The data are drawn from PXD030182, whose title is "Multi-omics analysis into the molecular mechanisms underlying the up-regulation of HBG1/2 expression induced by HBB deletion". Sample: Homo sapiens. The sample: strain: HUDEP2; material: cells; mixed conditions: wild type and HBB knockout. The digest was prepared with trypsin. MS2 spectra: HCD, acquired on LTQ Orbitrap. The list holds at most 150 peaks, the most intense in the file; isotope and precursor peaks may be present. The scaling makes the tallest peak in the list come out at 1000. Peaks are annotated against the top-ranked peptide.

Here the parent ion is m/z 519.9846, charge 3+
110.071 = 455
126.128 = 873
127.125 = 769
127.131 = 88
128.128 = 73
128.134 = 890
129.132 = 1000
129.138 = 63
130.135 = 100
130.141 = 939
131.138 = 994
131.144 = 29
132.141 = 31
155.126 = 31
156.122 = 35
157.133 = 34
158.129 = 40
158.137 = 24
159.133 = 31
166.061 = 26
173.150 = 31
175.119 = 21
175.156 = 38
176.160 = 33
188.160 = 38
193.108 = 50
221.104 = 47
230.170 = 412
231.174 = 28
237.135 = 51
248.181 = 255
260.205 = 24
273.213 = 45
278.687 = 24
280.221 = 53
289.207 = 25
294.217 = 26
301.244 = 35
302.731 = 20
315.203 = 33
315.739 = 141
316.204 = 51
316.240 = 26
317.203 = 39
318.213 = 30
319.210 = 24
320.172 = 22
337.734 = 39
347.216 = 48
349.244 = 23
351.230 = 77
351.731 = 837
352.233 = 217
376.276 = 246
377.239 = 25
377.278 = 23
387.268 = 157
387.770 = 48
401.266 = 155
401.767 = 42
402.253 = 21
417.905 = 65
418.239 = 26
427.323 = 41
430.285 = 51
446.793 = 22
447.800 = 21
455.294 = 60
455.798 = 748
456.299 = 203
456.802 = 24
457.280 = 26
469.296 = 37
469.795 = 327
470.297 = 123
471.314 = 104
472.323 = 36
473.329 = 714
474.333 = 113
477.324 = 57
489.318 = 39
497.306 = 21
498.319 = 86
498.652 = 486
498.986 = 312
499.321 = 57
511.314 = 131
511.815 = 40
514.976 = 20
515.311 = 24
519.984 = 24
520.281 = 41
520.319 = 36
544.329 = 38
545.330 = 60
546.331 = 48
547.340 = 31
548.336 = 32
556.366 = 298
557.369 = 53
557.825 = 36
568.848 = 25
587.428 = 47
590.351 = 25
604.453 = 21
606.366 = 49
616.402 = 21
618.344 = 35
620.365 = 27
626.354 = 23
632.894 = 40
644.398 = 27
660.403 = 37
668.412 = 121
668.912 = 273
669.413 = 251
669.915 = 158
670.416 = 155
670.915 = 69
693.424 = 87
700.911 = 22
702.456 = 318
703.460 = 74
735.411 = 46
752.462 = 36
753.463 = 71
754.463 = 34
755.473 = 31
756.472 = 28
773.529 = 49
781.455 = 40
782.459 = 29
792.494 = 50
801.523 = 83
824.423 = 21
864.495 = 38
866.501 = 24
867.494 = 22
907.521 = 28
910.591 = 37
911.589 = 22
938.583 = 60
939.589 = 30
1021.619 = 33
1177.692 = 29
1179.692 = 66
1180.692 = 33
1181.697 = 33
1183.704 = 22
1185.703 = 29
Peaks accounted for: 376.276 y1 +K(+229.16), 473.329 y2 +P, 620.365 y3 +M(+15.99), 587.428 b1 +(+229.16)-K(+229.16), 294.217 b1++, 702.456 b2 +D, 351.731 b2++, 801.523 b3 +V, 401.266 b3++, 938.583 b4 +H, 469.795 b4++, 556.366 y3-CH4SO, 693.424 y4-CH4SO, 792.494 y5-CH4SO, 907.521 y6-CH4SO, 1021.619 b5-CH4SO, 773.529 a3, 910.591 a4, 498.652 precursor-CH4SO+++, 519.984 precursor+++, 110.071 immonium H, 230.170 whole tag, 126.128 reporter ion, 127.125 reporter ion, 127.131 reporter ion, 128.128 reporter ion, 128.134 reporter ion, 129.132 reporter ion, 129.138 reporter ion, 130.135 reporter ion, 130.141 reporter ion, 131.138 reporter ion, 131.144 reporter ion, 132.141 reporter ion isotope, 231.174 whole tag isotope, 352.233 b2++ isotope, 377.278 y1 isotope, 401.767 b3++ isotope, 470.297 b4++ isotope, 474.333 y2 isotope, 498.986 precursor-CH4SO+++ isotope, 499.321 precursor-CH4SO+++ 2nd isotope, 520.319 precursor+++ isotope, 557.369 y3-CH4SO isotope, 703.460 b2 isotope, 911.589 a4 isotope, 939.589 b4 isotope
Top candidate: (+229.16)-K(+229.16)DVHM(+15.99)PK(+229.16), almost certain, 99%
PTMs: a TMT 6/10/11-plex tag on the N-terminus, a TMT 6/10/11-plex tag on K1, oxidation on M5 and a TMT 6/10/11-plex tag on K7 | Cleavages seen: 6 of 6 | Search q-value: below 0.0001 | Order not shown by the fragments: none